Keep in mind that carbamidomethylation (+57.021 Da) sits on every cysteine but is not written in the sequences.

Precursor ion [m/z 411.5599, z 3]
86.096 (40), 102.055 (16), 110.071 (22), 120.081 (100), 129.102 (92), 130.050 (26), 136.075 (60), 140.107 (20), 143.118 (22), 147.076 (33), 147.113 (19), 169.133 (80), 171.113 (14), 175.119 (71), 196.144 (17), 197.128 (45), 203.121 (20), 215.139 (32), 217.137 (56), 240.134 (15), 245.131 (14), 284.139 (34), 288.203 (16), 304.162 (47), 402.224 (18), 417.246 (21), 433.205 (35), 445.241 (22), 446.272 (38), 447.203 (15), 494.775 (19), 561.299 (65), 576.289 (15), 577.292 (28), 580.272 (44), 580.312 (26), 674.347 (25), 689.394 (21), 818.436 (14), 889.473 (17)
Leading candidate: LMVAEKN(deam)GTIR
How sure: 0.99
Molecular formula: C52H93N15O17S
Precursor error: -1.3 ppm
Intensity explained: 31%
Bonds covered: 8 of 10
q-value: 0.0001
Protein match: Nucleoporin Nup37 (NUP37, Q8NFH4)
Position in protein: 181-191
Organism: Homo sapiens
Neutral mass: 1231.658 Da
Order not shown by the fragments: L1-M2, G8-T9
Labelled peaks:
* 175.119 = y1
* 288.203 = y2
* 446.272 = y4
* 561.299 = y5
* 689.394 = y6
* 818.436 = y7
* 889.473 = y8
* 445.241 = y8^2
* 494.775 = y9^2
* 245.131 = b2
* 217.137 = a2
* 86.096 = immonium L/I
* 102.055 = immonium E

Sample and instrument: The study covers Escherichia coli and Homo sapiens. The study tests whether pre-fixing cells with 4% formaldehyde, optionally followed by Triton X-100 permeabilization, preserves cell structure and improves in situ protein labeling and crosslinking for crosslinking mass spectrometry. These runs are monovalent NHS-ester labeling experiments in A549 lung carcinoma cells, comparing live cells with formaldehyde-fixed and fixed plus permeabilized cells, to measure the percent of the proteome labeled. Conditions of this sample: strain: A549; material: cells; treatment: no fixation; dose: 1 mM labeling reagent; time: 30 min labeling; medium: Ham's F-12K with 10% FBS. The protease here was trypsin. Instrument used: Orbitrap Eclipse. Fragmentation used: HCD.